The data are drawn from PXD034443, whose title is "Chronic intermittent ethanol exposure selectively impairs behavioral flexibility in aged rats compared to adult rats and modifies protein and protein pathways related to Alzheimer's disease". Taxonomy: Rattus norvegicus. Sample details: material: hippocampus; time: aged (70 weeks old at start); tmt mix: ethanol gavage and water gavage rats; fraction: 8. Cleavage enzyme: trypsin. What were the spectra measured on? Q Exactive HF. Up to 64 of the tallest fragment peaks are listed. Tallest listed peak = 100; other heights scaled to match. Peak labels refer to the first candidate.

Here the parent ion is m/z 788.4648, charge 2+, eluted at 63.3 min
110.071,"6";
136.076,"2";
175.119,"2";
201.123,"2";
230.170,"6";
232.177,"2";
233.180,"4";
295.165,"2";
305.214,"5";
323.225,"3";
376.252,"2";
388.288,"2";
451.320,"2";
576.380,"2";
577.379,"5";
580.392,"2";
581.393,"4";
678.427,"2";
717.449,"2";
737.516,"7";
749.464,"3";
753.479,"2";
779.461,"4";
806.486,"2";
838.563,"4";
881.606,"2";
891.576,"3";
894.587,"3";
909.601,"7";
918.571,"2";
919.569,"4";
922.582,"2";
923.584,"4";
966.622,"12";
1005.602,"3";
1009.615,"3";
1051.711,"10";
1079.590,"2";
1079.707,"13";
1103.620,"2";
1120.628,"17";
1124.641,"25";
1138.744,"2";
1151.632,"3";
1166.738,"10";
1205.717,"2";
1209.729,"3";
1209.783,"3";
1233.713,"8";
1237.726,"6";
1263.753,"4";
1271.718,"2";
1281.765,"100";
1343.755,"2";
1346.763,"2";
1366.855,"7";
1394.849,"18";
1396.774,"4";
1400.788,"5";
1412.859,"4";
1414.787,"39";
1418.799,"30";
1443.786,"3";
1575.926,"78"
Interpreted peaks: y2 = 295.165, b1 = 737.516, b2 = 838.563, b3 = 909.601, b4 = 966.622, b5 = 1079.707, b6 = 1166.738, b7 = 1281.765, b8 = 1394.849, b7-H2O = 1263.753, a3 = 881.606, a5 = 1051.711, a6 = 1138.744, a8 = 1366.855, precursor-H2O++ = 779.461, precursor = 1575.926, Y immonium = 136.076, cleaved tag = 305.214
First choice: (+304.21)-K(+304.21)TAGLSDLY (prob. 99%)
Elemental formula: C59[13C]14H120N12[15N]4O21
Monoisotopic mass: 1574.9165 Da
Precursor error: -0.9 ppm
Matched intensity: 55%
Backbone bonds with an ion: 8 of 8
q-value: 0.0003
Order not fixed by the main ion series: none